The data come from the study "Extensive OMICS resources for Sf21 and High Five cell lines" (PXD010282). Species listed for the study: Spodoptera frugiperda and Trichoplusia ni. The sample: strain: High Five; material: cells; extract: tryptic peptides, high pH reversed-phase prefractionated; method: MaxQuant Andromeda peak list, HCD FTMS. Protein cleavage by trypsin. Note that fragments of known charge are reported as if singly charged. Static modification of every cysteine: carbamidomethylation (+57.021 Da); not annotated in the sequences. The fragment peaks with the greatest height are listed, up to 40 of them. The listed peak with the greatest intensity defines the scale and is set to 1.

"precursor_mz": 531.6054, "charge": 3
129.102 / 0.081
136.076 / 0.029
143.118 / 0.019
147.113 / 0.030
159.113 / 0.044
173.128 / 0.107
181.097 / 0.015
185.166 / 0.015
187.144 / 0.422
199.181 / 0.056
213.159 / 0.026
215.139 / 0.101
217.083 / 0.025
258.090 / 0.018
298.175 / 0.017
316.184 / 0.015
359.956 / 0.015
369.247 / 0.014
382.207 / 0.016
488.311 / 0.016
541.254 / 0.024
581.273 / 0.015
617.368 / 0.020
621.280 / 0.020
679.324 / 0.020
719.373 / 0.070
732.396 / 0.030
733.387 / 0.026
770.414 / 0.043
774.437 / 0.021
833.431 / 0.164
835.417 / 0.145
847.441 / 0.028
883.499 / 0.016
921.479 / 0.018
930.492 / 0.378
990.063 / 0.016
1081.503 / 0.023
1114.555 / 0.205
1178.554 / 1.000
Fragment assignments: y1 = 147.113 | y7 = 774.437 | y8 = 921.479 | y9 = 1081.503 | y9²⁺ = 541.254 | y10 = 1178.554 | b2 = 215.139 | b3 = 316.184 | y1-H2O = 129.102 | y10-CH4SO = 1114.555 | y10-NH3²⁺ = 581.273 | b3-H2O = 298.175 | a2 = 187.144 | PC internal = 258.090
Rank 1: TLTVPCM(ox)DAEALKK
How sure: firm
Formula: C67H117N17O23S2
Calculated mass: 1591.7950 Da
Matched intensity: 59%
Neutral mass: 1591.794 Da